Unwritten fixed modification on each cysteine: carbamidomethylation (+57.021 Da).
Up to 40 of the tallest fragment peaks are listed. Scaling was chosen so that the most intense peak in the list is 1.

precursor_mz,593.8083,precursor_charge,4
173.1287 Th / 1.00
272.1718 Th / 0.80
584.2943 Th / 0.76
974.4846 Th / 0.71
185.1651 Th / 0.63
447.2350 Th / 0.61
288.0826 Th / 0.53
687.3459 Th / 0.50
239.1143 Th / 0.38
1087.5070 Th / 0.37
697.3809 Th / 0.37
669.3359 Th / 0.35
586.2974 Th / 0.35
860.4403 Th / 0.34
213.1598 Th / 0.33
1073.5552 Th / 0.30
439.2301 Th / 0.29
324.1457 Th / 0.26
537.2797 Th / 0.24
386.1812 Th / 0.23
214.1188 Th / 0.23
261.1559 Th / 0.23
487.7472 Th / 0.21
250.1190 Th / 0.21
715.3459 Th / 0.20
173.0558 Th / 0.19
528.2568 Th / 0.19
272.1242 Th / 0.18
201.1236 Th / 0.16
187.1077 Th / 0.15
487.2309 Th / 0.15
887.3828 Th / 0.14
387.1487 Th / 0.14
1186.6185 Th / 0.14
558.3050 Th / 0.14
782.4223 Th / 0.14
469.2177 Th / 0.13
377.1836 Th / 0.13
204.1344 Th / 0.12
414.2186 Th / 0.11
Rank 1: SITHFTIDGDVLVNYIHWGGK - 0.99
Precursor error: +3.4 ppm
Protein: 32 kDa GBP (lec-2, Q20684)
Location: 1091-1111
Neutral mass: 2371.204 Da
Termini: one end was not made by the enzyme
Assignments:
173.1287 Th / 1.00 "a2"
272.1718 Th / 0.80 "?"
584.2943 Th / 0.76 "y5"
974.4846 Th / 0.71 "y8"
185.1651 Th / 0.63 "internal VL-CO"
447.2350 Th / 0.61 "y4"
288.0826 Th / 0.53 "internal DGD"
687.3459 Th / 0.50 "b6"
239.1143 Th / 0.38 "internal TH"
1087.5070 Th / 0.37 "b10"
697.3809 Th / 0.37 "y6"
669.3359 Th / 0.35 "b6-H2O"
586.2974 Th / 0.35 "b5"
860.4403 Th / 0.34 "y7"
213.1598 Th / 0.33 "internal VL"
1073.5552 Th / 0.30 "y9"
439.2301 Th / 0.29 "b4"
324.1457 Th / 0.26 "internal HW"
537.2797 Th / 0.24 "y9(2+)"
386.1812 Th / 0.23 "internal THF"
214.1188 Th / 0.23 "internal VN"
261.1559 Th / 0.23 "y3"
487.7472 Th / 0.21 "y8(2+)"
250.1190 Th / 0.21 "?"
715.3459 Th / 0.20 "?"
173.0558 Th / 0.19 "internal DG"
528.2568 Th / 0.19 "internal NYIH"
272.1242 Th / 0.18 "internal GDV"
201.1236 Th / 0.16 "b2"
187.1077 Th / 0.15 "y2-NH3"
487.2309 Th / 0.15 "internal THFT"
887.3828 Th / 0.14 "?"
387.1487 Th / 0.14 "internal DGDV"
1186.6185 Th / 0.14 "?"
558.3050 Th / 0.14 "a5"
782.4223 Th / 0.14 "b7-H2O"
469.2177 Th / 0.13 "?"
377.1836 Th / 0.13 "internal VNY"
204.1344 Th / 0.12 "y2"
414.2186 Th / 0.11 "?"

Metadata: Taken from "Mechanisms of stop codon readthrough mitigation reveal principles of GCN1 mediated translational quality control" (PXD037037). The study's record names Caenorhabditis elegans and Homo sapiens. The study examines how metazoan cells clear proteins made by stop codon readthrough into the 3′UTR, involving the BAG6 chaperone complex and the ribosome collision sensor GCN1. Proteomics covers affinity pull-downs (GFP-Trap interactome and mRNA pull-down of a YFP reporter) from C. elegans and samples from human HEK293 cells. The digesting enzyme was trypsin. Tandem mass spectra were obtained on Q Exactive HF by means of HCD fragmentation.